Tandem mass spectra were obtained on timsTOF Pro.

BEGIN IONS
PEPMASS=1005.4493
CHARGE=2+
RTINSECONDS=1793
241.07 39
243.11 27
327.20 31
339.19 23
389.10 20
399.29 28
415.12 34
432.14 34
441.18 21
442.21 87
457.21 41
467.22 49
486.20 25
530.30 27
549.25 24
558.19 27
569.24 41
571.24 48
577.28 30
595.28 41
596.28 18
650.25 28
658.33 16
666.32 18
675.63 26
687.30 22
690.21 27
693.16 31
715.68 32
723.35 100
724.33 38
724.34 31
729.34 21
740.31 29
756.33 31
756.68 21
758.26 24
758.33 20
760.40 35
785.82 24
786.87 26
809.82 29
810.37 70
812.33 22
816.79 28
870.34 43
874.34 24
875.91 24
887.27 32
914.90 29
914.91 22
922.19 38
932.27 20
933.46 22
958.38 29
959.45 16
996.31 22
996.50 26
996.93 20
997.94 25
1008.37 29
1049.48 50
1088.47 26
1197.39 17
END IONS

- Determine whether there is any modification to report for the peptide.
  Modifications to report: none.

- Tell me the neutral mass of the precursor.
  2008.884 Da, calculated as (m/z − 1.00728) × 2.

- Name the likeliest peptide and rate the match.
  1. NQAQENAMEAISGAQERY - 99%

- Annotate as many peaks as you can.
  m/z 467.22: y3 +ERY
m/z 595.28: y4 +Q
m/z 666.32: y5 +A
m/z 723.35: y6 +G
m/z 810.37: y7 +S
m/z 243.11: b2 +NQ
m/z 442.21: b4 +AQ
m/z 571.24: b5 +E
m/z 756.33: b7 +NA
m/z 914.91: b17²⁺
m/z 577.28: y4-H2O
m/z 870.34: b8-NH3
m/z 996.93: precursor-NH3²⁺
m/z 457.21: QAQE internal